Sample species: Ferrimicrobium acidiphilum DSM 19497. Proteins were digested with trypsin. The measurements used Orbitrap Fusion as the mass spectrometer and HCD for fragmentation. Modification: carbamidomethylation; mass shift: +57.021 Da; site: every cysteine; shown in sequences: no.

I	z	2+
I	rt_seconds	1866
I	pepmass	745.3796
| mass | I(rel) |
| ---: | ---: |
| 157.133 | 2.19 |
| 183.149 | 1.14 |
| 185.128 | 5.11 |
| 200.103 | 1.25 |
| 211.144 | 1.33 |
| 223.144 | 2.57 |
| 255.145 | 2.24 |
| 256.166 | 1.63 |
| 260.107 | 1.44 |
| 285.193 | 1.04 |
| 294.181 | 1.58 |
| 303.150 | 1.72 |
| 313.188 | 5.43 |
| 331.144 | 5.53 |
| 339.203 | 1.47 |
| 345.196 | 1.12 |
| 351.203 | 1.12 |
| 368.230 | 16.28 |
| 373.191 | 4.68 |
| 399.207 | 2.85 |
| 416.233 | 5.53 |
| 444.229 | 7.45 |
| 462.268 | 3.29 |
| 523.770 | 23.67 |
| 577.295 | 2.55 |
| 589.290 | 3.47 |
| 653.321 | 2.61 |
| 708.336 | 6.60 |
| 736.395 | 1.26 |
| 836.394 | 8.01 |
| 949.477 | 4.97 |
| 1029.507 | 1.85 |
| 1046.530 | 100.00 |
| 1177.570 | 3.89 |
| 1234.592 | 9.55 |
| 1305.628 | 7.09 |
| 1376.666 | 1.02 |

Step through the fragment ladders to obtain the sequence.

Precursor at m/z 745.3796 and 2+, hence neutral mass 1488.745 Da.

The y-ion series, read from the C-terminus, with a start of 19.018 (water plus a proton):
y 462.268: +443.250 = an open gap
y 577.295: +115.027 = D
y 708.336: +131.041 = M
y 836.394: +128.058 = Q
y 949.477: +113.083 = L/I
y 1046.530: +97.053 = P
y 1177.570: +131.040 = M
y 1234.592: +57.022 = G
y 1305.628: +71.036 = A
y 1376.666: +71.038 = A
What is left from the last y ion to MH+: 113.09 = L/I

b ions: N-terminus first, starting mass one proton (1.007):
b2 185.128: +184.121 = a gap that may be A + L/I (this step gives no order)
b3 256.166: +71.038 = A
b4 313.188: +57.022 = G
b5 444.229: +131.041 = M

From these steps alone: LAAGMPLQMD{443.250}. Any L could be I.

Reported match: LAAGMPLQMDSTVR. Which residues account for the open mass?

443.250: STVR, 443.249 by calculation
Whole peptide: calculated 1488.743 Da, measured 1488.745.

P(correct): 99%
Annotated peaks: a2 = 157.133, internal-PL-CO = 183.149, b2 = 185.128, internal-AAG = 200.103, internal-PL = 211.144, b3 = 256.166, internal-QM = 260.107, a4 = 285.193, b4 = 313.188, internal-AAGM = 331.144, internal-PLQ = 339.203, internal-LQM = 373.191, internal-GMPL = 399.207, a5 = 416.233, b5 = 444.229, y4 = 462.268, y9 2+ = 523.770, y5 = 577.295, y10 2+ = 589.290, y12 2+ = 653.321, y6 = 708.336, y7 = 836.394, y8 = 949.477, y9-NH3 = 1029.507, y9 = 1046.530, y10 = 1177.570, y11 = 1234.592, y12 = 1305.628, y13 = 1376.666